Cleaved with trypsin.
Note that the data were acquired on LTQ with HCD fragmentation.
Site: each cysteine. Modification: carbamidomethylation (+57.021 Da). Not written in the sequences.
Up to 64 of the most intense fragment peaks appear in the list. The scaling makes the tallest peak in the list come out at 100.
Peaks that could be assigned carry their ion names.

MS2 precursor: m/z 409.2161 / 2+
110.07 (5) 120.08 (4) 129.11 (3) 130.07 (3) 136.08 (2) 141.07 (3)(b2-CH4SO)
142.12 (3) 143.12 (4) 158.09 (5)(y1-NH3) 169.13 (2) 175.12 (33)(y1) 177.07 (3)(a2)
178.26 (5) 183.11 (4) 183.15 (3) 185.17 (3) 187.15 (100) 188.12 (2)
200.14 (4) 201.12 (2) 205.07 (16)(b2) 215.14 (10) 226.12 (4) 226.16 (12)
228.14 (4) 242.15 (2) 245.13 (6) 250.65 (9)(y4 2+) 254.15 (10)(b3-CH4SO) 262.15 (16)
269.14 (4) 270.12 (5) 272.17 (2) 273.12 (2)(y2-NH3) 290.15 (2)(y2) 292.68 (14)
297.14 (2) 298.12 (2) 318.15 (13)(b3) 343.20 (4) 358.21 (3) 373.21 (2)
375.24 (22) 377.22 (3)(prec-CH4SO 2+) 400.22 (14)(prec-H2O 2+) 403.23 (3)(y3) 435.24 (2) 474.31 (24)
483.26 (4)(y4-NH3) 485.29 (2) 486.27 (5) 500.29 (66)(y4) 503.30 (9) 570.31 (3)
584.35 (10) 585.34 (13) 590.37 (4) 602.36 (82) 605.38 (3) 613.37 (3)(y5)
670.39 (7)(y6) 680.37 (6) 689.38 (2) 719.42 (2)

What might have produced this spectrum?
1. M(+15.99)GLPIDR [0.99]
Likely also present: TIQVLSR [z=2] - 215.14 -> b2 | 262.15 -> y2 | 343.20 -> b3 | 375.24 -> y3 | 474.31 -> y4 | 602.36 -> y5